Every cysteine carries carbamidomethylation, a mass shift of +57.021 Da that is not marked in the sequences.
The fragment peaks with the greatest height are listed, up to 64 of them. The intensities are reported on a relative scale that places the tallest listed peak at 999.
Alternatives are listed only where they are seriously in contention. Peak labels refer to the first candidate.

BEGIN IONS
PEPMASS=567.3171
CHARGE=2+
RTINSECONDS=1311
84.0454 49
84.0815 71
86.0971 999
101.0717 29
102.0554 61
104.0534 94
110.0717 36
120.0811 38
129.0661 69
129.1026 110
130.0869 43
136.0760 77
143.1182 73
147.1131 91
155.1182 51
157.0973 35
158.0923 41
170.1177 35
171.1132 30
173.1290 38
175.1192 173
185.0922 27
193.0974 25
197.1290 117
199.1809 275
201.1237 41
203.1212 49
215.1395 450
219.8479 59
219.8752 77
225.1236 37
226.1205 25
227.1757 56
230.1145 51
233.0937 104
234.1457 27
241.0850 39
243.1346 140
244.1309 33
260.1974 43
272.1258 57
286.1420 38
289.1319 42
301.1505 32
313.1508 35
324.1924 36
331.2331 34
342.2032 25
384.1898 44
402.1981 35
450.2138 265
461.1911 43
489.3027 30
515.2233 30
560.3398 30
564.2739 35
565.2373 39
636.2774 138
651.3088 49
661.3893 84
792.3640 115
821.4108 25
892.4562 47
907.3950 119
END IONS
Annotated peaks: y1 +K = 147.1131, y2 +I = 260.1974, y3 +A = 331.2331, y5 +SA = 489.3027, y6 +A = 560.3398, y7 +T = 661.3893, b2 +EI = 243.1346, b3 +V = 342.2032, y1-18 = 129.1026, y1-17 = 130.0869, b2-18 = 225.1236, b3-18 = 324.1924, a1 = 102.0554, a2 = 215.1395, internal ASA = 230.1145, internal MT = 233.0937, internal ASAA = 301.1505, immonium E-18 = 84.0454, immonium K-17 = 84.0815, immonium L/I = 86.0971, immonium M = 104.0534
Best hit: EIVMTASAAIK (0.99)
Formula: C49H88N12O16S; Theoretical neutral mass: 1132.6162 Da; Precursor mass error: +3.0 ppm; Share of listed intensity explained: 49%; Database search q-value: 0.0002; From protein: DNA-directed RNA polymerase I subunit RPA190 (RPA190, P10964); Taxon: Saccharomyces cerevisiae; Measured neutral mass: 1132.620 Da; Order not shown by the fragments: E1-I2, S7-A8

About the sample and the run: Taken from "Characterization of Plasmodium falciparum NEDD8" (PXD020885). Organism of origin: Saccharomyces cerevisiae. Conditions of this sample: strain: BY4741; material: anti-HA immunoprecipitate of cell lysate; genotype: rub1 deletion expressing HA-tagged P. falciparum NEDD8; treatment: anti-HA immunoprecipitation; medium: YPD; extract: in-gel tryptic digest. The peptides come from proteins digested with trypsin. Instrument = Q Exactive HF; fragmentation = HCD.